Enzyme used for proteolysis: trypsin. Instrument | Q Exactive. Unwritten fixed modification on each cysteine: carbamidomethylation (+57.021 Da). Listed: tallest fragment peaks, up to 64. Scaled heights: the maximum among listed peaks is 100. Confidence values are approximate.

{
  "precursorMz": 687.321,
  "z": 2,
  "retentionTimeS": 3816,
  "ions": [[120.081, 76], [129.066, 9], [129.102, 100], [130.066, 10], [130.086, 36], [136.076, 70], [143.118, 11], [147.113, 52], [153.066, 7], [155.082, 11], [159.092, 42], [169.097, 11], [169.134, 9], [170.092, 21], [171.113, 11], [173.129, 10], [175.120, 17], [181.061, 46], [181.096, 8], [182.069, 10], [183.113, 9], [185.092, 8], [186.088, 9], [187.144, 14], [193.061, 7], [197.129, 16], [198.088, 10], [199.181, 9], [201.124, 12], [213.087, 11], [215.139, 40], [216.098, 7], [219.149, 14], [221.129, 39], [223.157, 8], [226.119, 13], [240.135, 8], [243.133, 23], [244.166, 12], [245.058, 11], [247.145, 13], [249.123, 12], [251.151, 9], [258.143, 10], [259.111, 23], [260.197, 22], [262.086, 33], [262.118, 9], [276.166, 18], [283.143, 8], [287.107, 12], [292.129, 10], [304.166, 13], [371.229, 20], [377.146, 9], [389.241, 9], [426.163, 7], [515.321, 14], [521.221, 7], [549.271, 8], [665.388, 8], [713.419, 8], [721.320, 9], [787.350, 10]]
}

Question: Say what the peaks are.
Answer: 120.081 imm F; 129.102 y1-H2O; 130.086 y1-NH3; 136.076 imm Y; 147.113 y1; 198.088 b2-CH4SO; 245.058 b2-NH3; 260.197 y2; 262.086 b2; 371.229 y3-H2O; 377.146 int. NFD; 389.241 y3; 521.221 int. DYIE; 665.388 y5

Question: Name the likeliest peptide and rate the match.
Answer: NM[+15.9949]ANFDYIEIK (99%)

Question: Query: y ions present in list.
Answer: y1, y2, y3 and y5.

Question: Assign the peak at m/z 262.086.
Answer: m/z 262.086 is labelled b2, which refers to the first 2 residues (NM), charge 1+.

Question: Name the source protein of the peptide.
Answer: Oligopeptide/dipeptide ABC transporter, periplasmic peptide-binding protein, putative (TDE_0985, Q73P15), residues 288 to 298.

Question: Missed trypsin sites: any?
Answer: No, none.